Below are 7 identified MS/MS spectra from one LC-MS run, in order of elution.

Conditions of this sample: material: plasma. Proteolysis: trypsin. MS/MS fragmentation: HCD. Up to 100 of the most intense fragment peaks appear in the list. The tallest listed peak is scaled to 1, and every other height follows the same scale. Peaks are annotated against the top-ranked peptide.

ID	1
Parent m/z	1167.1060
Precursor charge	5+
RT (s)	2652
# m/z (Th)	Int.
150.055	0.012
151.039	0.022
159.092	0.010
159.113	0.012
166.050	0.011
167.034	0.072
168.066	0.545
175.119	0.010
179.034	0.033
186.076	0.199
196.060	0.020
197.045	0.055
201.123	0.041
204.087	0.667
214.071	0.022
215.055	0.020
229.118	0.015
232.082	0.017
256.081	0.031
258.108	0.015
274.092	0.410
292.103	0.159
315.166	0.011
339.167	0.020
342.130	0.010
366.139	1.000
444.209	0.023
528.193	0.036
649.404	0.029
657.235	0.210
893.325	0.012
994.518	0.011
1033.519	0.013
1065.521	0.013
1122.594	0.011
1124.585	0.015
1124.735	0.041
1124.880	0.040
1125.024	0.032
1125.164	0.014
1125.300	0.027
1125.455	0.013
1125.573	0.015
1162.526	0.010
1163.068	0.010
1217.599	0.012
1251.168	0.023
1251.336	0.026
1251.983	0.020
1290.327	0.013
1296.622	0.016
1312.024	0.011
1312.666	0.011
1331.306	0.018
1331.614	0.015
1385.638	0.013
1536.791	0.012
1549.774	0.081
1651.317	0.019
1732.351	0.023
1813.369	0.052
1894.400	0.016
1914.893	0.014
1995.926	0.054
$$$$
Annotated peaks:
159.113: a_2
168.066: HexNAc-2H2O oxonium
175.119: y_1
186.076: HexNAc-H2O oxonium
204.087: HexNAc oxonium
258.108: int. QE
274.092: NeuAc-H2O oxonium
292.103: NeuAc oxonium
315.166: b_3
366.139: HexHexNAc oxonium
444.209: b_4
528.193: Hex2HexNAc oxonium
649.404: y_5
657.235: HexHexNAcNeuAc oxonium
994.518: y_8
1033.519: Y1+++
1296.622: b_11-H2O
1549.774: Y1++
1651.317: Y2++
1732.351: Y3++
1813.369: Y4++
1894.400: Y5++
Proposed sequence: SVQEIQATFFYFTPN(+2935.04)KTEDTIFLR picked at isotope +1 (prob. 0.90)
Share of listed intensity explained: 80% | Backbone bonds with an ion: 5 of 23 | Stretches of unproven order: S1-Q3, I5-K16, T17-D19, T20-L23

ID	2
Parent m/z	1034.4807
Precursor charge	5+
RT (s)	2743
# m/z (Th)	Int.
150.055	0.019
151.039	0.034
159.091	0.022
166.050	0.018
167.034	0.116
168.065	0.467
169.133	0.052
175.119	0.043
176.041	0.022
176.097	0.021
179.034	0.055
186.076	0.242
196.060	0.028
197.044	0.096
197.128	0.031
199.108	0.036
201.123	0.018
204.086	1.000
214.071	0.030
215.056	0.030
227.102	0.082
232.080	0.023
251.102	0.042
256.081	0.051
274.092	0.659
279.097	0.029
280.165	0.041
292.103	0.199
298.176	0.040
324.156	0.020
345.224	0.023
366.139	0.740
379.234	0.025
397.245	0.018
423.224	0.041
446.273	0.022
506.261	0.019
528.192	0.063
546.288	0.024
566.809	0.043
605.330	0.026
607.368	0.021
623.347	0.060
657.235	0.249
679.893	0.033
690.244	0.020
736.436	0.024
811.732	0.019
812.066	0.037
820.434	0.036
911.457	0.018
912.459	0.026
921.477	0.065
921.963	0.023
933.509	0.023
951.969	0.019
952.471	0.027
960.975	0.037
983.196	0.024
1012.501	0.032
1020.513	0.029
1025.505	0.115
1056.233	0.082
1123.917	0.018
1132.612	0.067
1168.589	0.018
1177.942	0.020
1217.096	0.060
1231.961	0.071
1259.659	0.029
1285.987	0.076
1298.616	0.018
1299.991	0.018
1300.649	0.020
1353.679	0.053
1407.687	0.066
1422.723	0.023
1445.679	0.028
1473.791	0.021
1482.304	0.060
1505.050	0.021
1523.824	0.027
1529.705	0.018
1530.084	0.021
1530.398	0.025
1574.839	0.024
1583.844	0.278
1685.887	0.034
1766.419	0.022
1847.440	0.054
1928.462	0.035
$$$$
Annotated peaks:
168.065: HexNAc-2H2O oxonium
175.119: y_1
186.076: HexNAc-H2O oxonium
201.123: b_2
204.086: HexNAc oxonium
274.092: NeuAc-H2O oxonium
292.103: NeuAc oxonium
345.224: y_3
366.139: HexHexNAc oxonium
446.273: y_4
528.192: Hex2HexNAc oxonium
566.809: b_10++
607.368: b_5
623.347: b_11++
657.235: HexHexNAcNeuAc oxonium
679.893: b_12++
736.436: b_13++
820.434: y_7
921.477: y_8
1056.233: Y1+++
1123.917: Y2+++
1132.612: b_10
1177.942: Y3+++
1231.961: Y4+++
1259.659: b_23++
1285.987: Y5+++
1482.304: Y0++
1583.844: Y1++
1766.419: Y3++
1847.440: Y4++
1928.462: Y5++
Proposed sequence: LSLHRPALEDLLLGSEAN(+2204.77)LTC(+57.02)TLTGLR (prob. 0.90)
Share of listed intensity explained: 70% | Backbone bonds with an ion: 11 of 26 | Stretches of unproven order: L1-S2, L3-R5, P6-D10, G14-L19, C21-L23, G25-L26

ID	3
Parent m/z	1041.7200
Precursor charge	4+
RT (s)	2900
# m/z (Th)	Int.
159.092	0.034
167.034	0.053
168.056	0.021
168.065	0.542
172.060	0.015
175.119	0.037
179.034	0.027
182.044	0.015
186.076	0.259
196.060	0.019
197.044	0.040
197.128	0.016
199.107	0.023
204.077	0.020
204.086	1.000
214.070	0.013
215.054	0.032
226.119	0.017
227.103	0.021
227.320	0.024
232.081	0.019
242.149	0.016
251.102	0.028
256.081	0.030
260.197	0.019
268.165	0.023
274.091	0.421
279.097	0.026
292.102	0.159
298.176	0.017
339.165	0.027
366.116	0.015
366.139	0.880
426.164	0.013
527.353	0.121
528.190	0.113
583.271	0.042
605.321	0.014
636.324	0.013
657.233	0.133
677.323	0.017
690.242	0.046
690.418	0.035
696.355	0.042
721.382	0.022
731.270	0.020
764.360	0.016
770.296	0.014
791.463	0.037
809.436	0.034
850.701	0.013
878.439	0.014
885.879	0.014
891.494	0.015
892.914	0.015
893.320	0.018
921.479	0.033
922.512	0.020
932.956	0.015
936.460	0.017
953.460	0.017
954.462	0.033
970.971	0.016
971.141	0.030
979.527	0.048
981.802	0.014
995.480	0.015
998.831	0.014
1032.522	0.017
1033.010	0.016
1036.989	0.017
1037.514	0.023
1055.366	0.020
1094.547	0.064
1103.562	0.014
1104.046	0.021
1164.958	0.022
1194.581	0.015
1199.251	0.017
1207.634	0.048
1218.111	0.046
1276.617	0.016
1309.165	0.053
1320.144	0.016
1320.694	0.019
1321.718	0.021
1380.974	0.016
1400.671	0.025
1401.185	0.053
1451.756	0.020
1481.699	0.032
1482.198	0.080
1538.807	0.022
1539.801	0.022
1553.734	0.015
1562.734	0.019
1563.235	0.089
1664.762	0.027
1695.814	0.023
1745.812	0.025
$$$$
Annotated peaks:
168.065: HexNAc-2H2O oxonium
186.076: HexNAc-H2O oxonium
204.086: HexNAc oxonium
260.197: y_2
268.165: int. PGI
366.139: HexHexNAc oxonium
527.353: y_5
528.190: Hex2HexNAc oxonium
677.323: b_6-NH3
690.418: y_6
764.360: b_7-NH3
791.463: y_7
922.512: y_8
979.527: y_9
1094.547: y_10
1207.634: y_11
1218.111: Y1++
1400.671: Y3++
1451.756: y_13
1481.699: Y4++
1482.198: Y4++ isotope
1538.807: y_14
1539.801: y_14 isotope
1562.734: Y5++
Proposed sequence: AFITNFSMIIDGMTYPGIIK carrying about 1931 Da of N-glycan of unsettled composition, taking the precursor as the M+1 isotope peak (prob. 0.90)

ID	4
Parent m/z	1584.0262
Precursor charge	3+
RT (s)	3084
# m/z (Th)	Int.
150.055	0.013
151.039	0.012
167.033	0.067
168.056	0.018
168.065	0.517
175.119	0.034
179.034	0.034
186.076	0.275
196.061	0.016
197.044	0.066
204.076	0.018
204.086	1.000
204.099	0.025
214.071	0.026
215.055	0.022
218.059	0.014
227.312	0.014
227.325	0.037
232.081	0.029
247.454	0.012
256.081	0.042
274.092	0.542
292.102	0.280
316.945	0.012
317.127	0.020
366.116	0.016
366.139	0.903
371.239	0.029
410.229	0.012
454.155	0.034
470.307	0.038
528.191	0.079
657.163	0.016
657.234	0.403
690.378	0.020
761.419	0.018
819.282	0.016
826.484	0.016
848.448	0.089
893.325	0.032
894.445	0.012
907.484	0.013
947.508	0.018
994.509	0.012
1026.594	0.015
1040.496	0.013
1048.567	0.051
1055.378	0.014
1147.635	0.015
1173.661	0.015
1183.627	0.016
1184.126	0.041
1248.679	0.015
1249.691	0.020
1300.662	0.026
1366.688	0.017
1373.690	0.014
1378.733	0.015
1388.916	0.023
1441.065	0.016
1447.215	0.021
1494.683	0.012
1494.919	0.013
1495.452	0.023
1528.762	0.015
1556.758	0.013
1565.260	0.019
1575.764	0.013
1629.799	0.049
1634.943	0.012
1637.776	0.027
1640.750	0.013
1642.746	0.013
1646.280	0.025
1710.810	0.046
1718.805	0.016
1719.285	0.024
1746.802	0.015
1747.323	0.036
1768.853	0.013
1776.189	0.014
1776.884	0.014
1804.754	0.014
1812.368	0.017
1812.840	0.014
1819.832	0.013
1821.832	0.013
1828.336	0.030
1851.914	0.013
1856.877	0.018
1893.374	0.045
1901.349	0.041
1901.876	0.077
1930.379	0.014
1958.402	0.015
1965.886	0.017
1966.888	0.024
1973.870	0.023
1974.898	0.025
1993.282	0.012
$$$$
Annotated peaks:
168.065: HexNAc-2H2O oxonium
175.119: y_1
186.076: HexNAc-H2O oxonium
204.086: HexNAc oxonium
218.059: b_2
274.092: NeuAc-H2O oxonium
292.102: NeuAc oxonium
317.127: b_3
366.139: HexHexNAc oxonium
528.191: Hex2HexNAc oxonium
657.234: HexHexNAcNeuAc oxonium
690.378: y_6
761.419: y_7
848.448: y_8
947.508: y_9
1048.567: y_10
1147.635: y_11
1248.679: y_12
1249.691: y_12 isotope
1300.662: Y1++
1373.690: Y1+Fuc++
1776.884: b_17-H2O
Proposed sequence: GC(+57.02)VLLSYLN(+2350.83)ETVTVSASLESVR picked at isotope +2 (prob. 0.90)
Share of listed intensity explained: 71% | Backbone bonds with an ion: 10 of 21 | Stretches of unproven order: G1-C2, L4-E10, S17-V21

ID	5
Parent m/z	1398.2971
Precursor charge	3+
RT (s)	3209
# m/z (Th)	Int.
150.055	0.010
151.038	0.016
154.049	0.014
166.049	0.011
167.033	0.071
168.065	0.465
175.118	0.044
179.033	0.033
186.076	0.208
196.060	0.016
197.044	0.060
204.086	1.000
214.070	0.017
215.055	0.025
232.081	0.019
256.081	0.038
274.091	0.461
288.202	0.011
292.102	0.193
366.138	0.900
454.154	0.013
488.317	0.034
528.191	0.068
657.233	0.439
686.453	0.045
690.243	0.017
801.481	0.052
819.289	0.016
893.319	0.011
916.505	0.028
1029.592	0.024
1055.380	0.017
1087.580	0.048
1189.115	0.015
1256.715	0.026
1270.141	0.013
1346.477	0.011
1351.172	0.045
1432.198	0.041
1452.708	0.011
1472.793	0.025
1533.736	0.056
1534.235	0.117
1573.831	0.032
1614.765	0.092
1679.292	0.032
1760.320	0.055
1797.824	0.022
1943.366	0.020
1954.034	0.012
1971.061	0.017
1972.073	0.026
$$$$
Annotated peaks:
168.065: HexNAc-2H2O oxonium
175.118: y_1
186.076: HexNAc-H2O oxonium
204.086: HexNAc oxonium
274.091: NeuAc-H2O oxonium
288.202: y_2
292.102: NeuAc oxonium
366.138: HexHexNAc oxonium
488.317: y_4
528.191: Hex2HexNAc oxonium
657.233: HexHexNAcNeuAc oxonium
686.453: y_6
801.481: y_7
916.505: y_8
1029.592: y_9
1087.580: Y1++
1189.115: Y2++
1256.715: y_11
1270.141: Y3++
1351.172: Y4++
1432.198: Y5++
1472.793: y_13
1573.831: y_14
1971.061: Y0
1972.073: Y0 isotope
Proposed sequence: AVNITSENLIDDVVSLIR plus an N-glycan near 2222 Da; its composition is open (prob. 0.90)

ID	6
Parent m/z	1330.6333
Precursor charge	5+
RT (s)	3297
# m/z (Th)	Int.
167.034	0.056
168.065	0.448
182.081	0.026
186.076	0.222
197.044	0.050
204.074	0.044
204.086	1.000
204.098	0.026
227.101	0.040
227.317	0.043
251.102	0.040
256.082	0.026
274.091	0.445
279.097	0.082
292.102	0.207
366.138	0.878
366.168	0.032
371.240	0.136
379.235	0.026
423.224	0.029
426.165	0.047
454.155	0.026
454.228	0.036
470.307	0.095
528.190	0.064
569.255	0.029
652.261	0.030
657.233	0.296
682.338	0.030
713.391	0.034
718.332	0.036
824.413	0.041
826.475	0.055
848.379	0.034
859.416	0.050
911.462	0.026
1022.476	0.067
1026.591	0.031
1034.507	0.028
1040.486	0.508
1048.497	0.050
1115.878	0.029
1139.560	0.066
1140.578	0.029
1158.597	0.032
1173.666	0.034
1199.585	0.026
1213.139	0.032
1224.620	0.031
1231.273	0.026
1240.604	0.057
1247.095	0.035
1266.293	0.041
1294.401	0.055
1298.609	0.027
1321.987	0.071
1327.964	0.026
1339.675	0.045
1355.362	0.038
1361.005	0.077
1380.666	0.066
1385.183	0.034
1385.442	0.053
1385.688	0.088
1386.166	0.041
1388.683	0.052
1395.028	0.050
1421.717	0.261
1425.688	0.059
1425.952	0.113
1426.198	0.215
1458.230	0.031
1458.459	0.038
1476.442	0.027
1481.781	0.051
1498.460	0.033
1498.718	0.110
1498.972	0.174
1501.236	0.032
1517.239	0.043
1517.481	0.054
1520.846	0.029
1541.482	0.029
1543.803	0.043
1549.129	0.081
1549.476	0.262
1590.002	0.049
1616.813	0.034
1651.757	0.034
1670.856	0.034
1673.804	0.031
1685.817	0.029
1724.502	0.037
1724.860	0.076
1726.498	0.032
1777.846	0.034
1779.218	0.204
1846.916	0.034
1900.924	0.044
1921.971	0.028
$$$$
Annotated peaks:
168.065: HexNAc-2H2O oxonium
186.076: HexNAc-H2O oxonium
204.086: HexNAc oxonium
274.091: NeuAc-H2O oxonium
292.102: NeuAc oxonium
366.138: HexHexNAc oxonium
371.240: y_3
470.307: y_4
528.190: Hex2HexNAc oxonium
657.233: HexHexNAcNeuAc oxonium
713.391: y_6
718.332: b_13++
824.413: b_15++
826.475: y_7
1026.591: y_9
1140.578: b_20++
1173.666: y_10
1224.620: b_22-H2O++
1298.609: b_12
1520.846: y_13
1549.129: Y1+++
1549.476: Y1+++ isotope
1670.856: Y3+++
1724.860: Y4+++
Proposed sequence: SNHVSRTEVSSNHVLIYLDKVSN(+2204.77)QTLSLFFTVLQDVPVR picked at isotope +2 (prob. 0.90)
Share of listed intensity explained: 51% | Backbone bonds with an ion: 11 of 38 | Stretches of unproven order: S1-N12, V14-L15, I16-K20, V21-L26, S27-F29, T31-V32, Q34-D35, P37-R39

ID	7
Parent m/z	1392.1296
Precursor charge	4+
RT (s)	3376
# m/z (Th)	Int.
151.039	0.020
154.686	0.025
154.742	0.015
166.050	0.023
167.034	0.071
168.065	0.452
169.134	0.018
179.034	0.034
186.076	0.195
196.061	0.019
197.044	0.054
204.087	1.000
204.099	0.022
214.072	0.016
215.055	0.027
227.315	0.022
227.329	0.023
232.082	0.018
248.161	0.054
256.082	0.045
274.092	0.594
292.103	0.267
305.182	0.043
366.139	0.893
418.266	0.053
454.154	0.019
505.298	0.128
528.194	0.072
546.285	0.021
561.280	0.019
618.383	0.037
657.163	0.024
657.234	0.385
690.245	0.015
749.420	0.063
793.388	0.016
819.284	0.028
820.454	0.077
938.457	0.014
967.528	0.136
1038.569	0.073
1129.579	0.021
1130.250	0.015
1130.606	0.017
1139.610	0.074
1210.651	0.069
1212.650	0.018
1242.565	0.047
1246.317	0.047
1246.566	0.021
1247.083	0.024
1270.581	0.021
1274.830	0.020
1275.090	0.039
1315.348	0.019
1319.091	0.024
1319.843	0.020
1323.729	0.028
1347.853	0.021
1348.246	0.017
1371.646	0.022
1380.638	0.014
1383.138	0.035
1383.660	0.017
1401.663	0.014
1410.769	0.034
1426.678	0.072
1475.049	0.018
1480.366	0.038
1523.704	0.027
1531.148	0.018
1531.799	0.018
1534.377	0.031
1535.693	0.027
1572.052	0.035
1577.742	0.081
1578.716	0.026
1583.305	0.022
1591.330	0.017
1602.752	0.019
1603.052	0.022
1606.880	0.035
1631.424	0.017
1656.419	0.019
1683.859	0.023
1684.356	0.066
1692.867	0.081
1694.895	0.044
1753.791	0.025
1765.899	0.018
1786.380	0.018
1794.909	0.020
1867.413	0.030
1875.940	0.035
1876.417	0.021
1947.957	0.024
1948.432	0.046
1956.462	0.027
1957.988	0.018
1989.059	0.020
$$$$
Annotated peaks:
168.065: HexNAc-2H2O oxonium
186.076: HexNAc-H2O oxonium
204.087: HexNAc oxonium
248.161: y_2
274.092: NeuAc-H2O oxonium
292.103: NeuAc oxonium
305.182: y_3
366.139: HexHexNAc oxonium
418.266: y_4
505.298: y_5
528.194: Hex2HexNAc oxonium
561.280: b_5-NH3
618.383: y_6
657.234: HexHexNAcNeuAc oxonium
749.420: y_7
820.454: y_8
967.528: y_9
1038.569: y_10
1139.610: y_11
1210.651: y_12
1323.729: y_13
1410.769: y_14
1591.330: Y0++
1606.880: y_16
1692.867: Y1++
1765.899: Y1+Fuc++
1867.413: Y2+Fuc++
1956.462: Y4++
Proposed sequence: QLAHQSN(+2383.84)STNIFFSPVSIATAFAMLSLGTK (prob. 0.90)
Share of listed intensity explained: 72% | Backbone bonds with an ion: 14 of 29 | Stretches of unproven order: Q1-S14, P15-V16, T29-K30